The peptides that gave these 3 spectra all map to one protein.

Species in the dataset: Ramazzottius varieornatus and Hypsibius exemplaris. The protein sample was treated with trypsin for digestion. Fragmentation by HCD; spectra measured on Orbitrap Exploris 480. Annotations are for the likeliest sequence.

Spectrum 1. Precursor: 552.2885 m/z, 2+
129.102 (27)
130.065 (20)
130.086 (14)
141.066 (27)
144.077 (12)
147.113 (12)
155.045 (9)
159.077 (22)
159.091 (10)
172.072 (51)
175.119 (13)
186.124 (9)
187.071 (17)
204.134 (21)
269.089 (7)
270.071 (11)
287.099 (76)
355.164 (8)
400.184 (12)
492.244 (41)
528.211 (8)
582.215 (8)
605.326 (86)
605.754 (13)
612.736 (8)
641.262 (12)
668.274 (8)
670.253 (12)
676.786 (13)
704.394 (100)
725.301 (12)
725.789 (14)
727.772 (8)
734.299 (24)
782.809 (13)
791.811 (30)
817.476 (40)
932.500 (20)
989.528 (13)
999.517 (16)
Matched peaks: {"y1": 175.12, "y4": 492.24, "y5": 605.33, "y6": 704.39, "y7": 817.48, "y8": 932.50, "y9": 989.53, "b2": 172.07, "b3": 287.10, "b4": 400.18, "b2-NH3": 155.05, "b3-H2O": 269.09, "b3-NH3": 270.07, "a2": 144.08}
Ranked matches:
#1 NGDIVISTER (0.99)

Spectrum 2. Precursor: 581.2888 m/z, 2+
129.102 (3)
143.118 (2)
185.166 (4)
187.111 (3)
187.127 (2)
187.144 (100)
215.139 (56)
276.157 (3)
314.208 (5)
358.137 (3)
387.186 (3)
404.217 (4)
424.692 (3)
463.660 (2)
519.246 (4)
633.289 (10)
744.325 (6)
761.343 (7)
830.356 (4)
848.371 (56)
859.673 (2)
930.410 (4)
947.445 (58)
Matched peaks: {"y2": 276.16, "y3": 404.22, "y4": 519.25, "y5": 633.29, "y6": 761.34, "y7": 848.37, "y7 2+": 424.69, "y8": 947.45, "b2": 215.14, "b3": 314.21, "y1-H2O": 129.10, "y3-NH3": 387.19, "y6-NH3": 744.33, "y7-H2O": 830.36, "y8-NH3": 930.41, "a2": 187.14, "int QND": 358.14}
Ranked matches:
#1 TLVSQNDQEK (0.99)

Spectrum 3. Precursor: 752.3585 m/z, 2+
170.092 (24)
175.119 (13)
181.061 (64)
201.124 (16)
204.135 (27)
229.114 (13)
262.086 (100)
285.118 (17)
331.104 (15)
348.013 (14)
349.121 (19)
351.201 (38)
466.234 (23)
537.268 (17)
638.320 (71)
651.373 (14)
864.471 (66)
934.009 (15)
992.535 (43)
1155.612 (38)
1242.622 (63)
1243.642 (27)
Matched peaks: {"y2": 204.14, "y3": 351.20, "y4": 466.23, "y5": 537.27, "y6": 638.32, "y8": 864.47, "y9": 992.54, "y10": 1155.61, "y11": 1242.62, "b2": 262.09, "b3": 349.12, "b3-CH4SO": 285.12, "b3-H2O": 331.10}
Ranked matches:
#1 NM(ox)SYQLITADFGK (0.99)

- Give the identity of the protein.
  leucine--tRNA ligase (RvY_14392-1, A0A1D1VUY7, Ramazzottius varieornatus).

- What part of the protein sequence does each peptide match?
  NGDIVISTER (324-333), NMSYQLITADFGK (337-349), TLVSQNDQEK (469-478).

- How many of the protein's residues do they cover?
  Coverage = 33/1094 residues = 3%.